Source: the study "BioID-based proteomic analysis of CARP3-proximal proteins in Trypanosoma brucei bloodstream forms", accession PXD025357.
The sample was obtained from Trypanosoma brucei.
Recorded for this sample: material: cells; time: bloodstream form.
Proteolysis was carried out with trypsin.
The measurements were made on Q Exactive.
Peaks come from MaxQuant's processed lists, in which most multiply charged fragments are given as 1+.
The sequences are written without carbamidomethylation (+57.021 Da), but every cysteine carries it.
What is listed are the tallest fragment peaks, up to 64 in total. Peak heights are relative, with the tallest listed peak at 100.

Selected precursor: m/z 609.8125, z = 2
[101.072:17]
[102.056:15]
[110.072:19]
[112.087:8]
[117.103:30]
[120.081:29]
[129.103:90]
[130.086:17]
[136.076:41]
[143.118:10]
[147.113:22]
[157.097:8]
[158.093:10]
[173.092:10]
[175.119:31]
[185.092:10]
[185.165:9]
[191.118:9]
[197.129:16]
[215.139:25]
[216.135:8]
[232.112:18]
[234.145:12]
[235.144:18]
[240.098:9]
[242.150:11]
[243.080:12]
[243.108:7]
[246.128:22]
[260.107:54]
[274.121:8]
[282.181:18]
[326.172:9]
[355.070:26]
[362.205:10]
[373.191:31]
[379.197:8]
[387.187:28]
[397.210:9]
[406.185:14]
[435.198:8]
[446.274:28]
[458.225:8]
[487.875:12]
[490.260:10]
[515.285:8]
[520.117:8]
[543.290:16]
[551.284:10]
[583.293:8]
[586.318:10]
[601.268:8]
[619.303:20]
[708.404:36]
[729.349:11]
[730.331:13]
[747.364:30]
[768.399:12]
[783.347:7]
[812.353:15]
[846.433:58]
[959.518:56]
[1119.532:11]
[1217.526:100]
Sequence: VCLVQEQQSK
Confidence: 0.99
Modified residues: only the fixed ones
Chemical formula: C50H87N15O18S
Calculated mass: 1217.6074 Da
Source protein: DNA-directed RNA polymerase subunit beta (TB927.1.540, Q4GZE8)
Residues: 173-182
Neutral mass: 1217.610 Da
Matched peaks:
[101.072:17] [Imm-Q]
[102.056:15] [Imm-E]
[110.072:19] [?]
[112.087:8] [?]
[117.103:30] [?]
[120.081:29] [?]
[129.103:90] [y1-H2O]
[130.086:17] [y1-NH3]
[136.076:41] [?]
[143.118:10] [?]
[147.113:22] [y1]
[157.097:8] [?]
[158.093:10] [?]
[173.092:10] [?]
[175.119:31] [?]
[185.092:10] [?]
[185.165:9] [?]
[191.118:9] [?]
[197.129:16] [?]
[215.139:25] [?]
[216.135:8] [y2-H2O]
[232.112:18] [a2]
[234.145:12] [y2]
[235.144:18] [?]
[240.098:9] [?]
[242.150:11] [?]
[243.080:12] [?]
[243.108:7] [?]
[246.128:22] [?]
[260.107:54] [b2]
[274.121:8] [?]
[282.181:18] [?]
[326.172:9] [?]
[355.070:26] [?]
[362.205:10] [y3]
[373.191:31] [b3]
[379.197:8] [?]
[387.187:28] [?]
[397.210:9] [?]
[406.185:14] [?]
[435.198:8] [?]
[446.274:28] [?]
[458.225:8] [?]
[487.875:12] [?]
[490.260:10] [y4]
[515.285:8] [?]
[520.117:8] [?]
[543.290:16] [?]
[551.284:10] [?]
[583.293:8] [b5-NH3]
[586.318:10] [?]
[601.268:8] [?]
[619.303:20] [y5]
[708.404:36] [?]
[729.349:11] [?]
[730.331:13] [y6-NH3]
[747.364:30] [y6]
[768.399:12] [?]
[783.347:7] [?]
[812.353:15] [?]
[846.433:58] [y7]
[959.518:56] [y8]
[1119.532:11] [?]
[1217.526:100] [?]